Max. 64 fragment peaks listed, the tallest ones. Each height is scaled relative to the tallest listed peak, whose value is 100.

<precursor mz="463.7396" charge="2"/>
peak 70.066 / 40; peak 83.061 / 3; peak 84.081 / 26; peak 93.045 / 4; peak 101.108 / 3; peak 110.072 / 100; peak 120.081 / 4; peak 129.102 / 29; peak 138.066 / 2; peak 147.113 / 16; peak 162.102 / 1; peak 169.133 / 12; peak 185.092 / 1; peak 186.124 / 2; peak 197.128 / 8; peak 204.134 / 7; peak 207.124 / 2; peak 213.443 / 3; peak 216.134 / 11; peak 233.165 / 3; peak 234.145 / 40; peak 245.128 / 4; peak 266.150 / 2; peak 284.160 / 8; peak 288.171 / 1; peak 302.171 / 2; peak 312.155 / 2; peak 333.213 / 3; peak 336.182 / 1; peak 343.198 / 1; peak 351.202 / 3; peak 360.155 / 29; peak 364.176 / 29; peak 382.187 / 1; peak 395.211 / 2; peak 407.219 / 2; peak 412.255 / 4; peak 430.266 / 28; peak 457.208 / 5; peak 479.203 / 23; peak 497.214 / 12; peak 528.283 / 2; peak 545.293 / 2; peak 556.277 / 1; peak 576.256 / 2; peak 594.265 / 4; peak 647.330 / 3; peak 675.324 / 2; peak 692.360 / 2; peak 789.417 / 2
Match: HPFDPVSK (99%)
Chemical formula: C43H63N11O12
Monoisotopic mass: 925.4658 Da
Explained intensity: 91%
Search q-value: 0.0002
Precursor neutral mass: 925.465 Da
Peptide ends: one end was not made by the enzyme
Explained peaks:
peak 70.066 / 40 <imm. P>; peak 83.061 / 3 <?>; peak 84.081 / 26 <imm. K-17>; peak 93.045 / 4 <?>; peak 101.108 / 3 <imm. K>; peak 110.072 / 100 <imm. H>; peak 120.081 / 4 <imm. F>; peak 129.102 / 29 <y1-18>; peak 138.066 / 2 <?>; peak 147.113 / 16 <y1>; peak 162.102 / 1 <?>; peak 169.133 / 12 <int(PV-28)>; peak 185.092 / 1 <?>; peak 186.124 / 2 <?>; peak 197.128 / 8 <int(PV)>; peak 204.134 / 7 <?>; peak 207.124 / 2 <a2>; peak 213.443 / 3 <?>; peak 216.134 / 11 <y2-18>; peak 233.165 / 3 <?>; peak 234.145 / 40 <y2>; peak 245.128 / 4 <int(PF)>; peak 266.150 / 2 <int(PVS-18)>; peak 284.160 / 8 <int(PVS)>; peak 288.171 / 1 <?>; peak 302.171 / 2 <?>; peak 312.155 / 2 <int(DPV)>; peak 333.213 / 3 <y3>; peak 336.182 / 1 <?>; peak 343.198 / 1 <?>; peak 351.202 / 3 <?>; peak 360.155 / 29 <int(PFD)>; peak 364.176 / 29 <b3-18>; peak 382.187 / 1 <b3>; peak 395.211 / 2 <y7^2+>; peak 407.219 / 2 <?>; peak 412.255 / 4 <y4-18>; peak 430.266 / 28 <y4>; peak 457.208 / 5 <int(PFDP)>; peak 479.203 / 23 <b4-18>; peak 497.214 / 12 <b4>; peak 528.283 / 2 <?>; peak 545.293 / 2 <y5>; peak 556.277 / 1 <int(PFDPV)>; peak 576.256 / 2 <b5-18>; peak 594.265 / 4 <b5>; peak 647.330 / 3 <?>; peak 675.324 / 2 <b6-18>; peak 692.360 / 2 <y6>; peak 789.417 / 2 <y7>

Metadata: Species: Saccharomyces cerevisiae. Experimental condition: medium: YPD. The protease used was trypsin. Mass spectrometer: Q Exactive HF.